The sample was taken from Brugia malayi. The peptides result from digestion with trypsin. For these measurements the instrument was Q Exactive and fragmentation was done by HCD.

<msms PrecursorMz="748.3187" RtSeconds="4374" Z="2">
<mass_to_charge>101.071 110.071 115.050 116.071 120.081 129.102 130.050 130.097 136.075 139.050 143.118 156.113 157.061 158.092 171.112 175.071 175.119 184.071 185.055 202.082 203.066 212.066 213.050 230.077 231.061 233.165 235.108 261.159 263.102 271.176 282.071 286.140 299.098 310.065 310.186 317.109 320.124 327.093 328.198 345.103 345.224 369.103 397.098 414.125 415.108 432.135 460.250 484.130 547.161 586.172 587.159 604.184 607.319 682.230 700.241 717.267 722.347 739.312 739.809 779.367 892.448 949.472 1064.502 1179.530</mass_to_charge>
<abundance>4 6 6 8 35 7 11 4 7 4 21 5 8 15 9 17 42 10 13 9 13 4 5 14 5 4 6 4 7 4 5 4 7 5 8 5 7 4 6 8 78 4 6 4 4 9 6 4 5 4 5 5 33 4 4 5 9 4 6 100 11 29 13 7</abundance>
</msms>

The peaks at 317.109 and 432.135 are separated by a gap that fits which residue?
The distance between the peaks is 115.026, which fits the residue mass of aspartate (D), 115.027.

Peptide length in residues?
Its length is 14 residues.

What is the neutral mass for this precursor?
1494.623 Da, calculated as (m/z − 1.00728) × 2.

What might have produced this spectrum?
* DSNDDGIGDFN(+0.98)GIR | 99%

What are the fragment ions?
779.37 (y7), 345.22 (y3), 175.12 (y1), 120.08 (immonium F), 607.32 (y5), 949.47 (y9), 143.12 (int GI-CO), 175.07 (a2), 158.09 (y1-NH3), 230.08 (int ND), 1064.50 (y10), 203.07 (b2), 185.06 (b2-H2O), 892.45 (y8), 184.07 (int SN-H2O), 202.08 (int SN), 432.14 (b4), 171.11 (int GI), 722.35 (y6), 345.10 (int NDD), 320.12 (int GDF), 299.10 (b3-H2O), 1179.53 (y11), 263.10 (int DF), 460.25 (y4), 328.20 (y3-NH3), 235.11 (int DF-CO), 739.81 (p-NH3 2+), 547.16 (b5), 604.18 (b6), 317.11 (b3), 717.27 (b7), 231.06 (int DD), 587.16 (b6-NH3), 739.31 (p-H2O 2+), 586.17 (b6-H2O), 415.11 (b4-NH3), 700.24 (b7-NH3), 286.14 (int DGI), 414.13 (b4-H2O), 271.18 (y2-NH3)

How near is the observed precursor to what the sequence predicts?
Compared with the calculated m/z (748.3184), the error amounts to +0.4 ppm.